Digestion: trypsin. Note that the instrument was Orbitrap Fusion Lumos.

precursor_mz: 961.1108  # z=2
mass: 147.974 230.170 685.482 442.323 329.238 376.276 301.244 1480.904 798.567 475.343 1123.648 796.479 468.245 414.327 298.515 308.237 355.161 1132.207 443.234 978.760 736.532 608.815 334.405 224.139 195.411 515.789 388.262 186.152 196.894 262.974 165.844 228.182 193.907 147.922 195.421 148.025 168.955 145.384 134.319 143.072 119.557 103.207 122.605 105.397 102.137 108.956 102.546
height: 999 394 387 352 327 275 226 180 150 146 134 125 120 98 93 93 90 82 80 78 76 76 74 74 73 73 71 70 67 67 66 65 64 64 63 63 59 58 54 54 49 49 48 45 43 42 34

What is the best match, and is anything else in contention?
{"(tmt)-VLPQELVDLPLVK(tmt)": 0.99}

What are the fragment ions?
tag ion	230.17
a1+	301.24
b1+	329.24
int(PQE)	355.16
y1+	376.28
a2+	414.33
b2+	442.32
int(LPQE)	468.25
y2+	475.34
y4+	685.48
b5+	796.48
y5+	798.57
b8+	1123.65